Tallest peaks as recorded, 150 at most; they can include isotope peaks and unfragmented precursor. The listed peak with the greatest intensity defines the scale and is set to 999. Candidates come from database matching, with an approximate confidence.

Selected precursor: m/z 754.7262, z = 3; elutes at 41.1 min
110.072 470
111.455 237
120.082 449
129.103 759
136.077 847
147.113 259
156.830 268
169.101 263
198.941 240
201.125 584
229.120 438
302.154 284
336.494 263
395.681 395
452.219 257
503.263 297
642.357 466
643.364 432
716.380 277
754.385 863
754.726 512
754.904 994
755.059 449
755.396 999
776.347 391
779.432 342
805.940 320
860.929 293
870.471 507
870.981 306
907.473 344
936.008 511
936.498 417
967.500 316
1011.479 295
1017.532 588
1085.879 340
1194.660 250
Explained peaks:
* 779.432 = y6
* 1194.660 = y10
* 805.940 = y14++
* 870.471 = y15++ +E
* 936.008 = y16++ +M
* 1017.532 = y17++ +Y
* 716.380 = y18+++ +L
* 229.120 = b2 +DL
* 201.125 = a2
* 754.726 = precursor+++
* 120.082 = F immonium
* 136.077 = Y immonium
* 755.059 = precursor+++ iso1
* 755.396 = precursor+++ iso2
Leading candidate: DLYMEVAFVTGEKFSEKLR (0.90)
PTMs: none | Matched intensity: 43% | Observed mass: 2261.157 Da | Residues the ladder does not order: V6-V9, T10-K13, F14-R19

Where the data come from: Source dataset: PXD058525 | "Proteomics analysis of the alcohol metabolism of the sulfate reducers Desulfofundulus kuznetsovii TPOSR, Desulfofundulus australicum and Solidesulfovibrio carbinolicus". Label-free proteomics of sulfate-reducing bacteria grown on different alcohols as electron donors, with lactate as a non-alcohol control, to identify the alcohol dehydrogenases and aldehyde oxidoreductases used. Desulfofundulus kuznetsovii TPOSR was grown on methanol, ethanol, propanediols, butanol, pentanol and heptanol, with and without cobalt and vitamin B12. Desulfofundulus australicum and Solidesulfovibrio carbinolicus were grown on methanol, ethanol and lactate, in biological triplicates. The sample: material: cells; genotype: wild type; treatment: electron donor: ethanol; dose: 20 mM; medium: sulfate basal medium with cobalt and vitamin B12; time: mid-exponential phase. The digest was prepared with trypsin. MS instrument: Orbitrap Exploris 480 | fragmentation: HCD.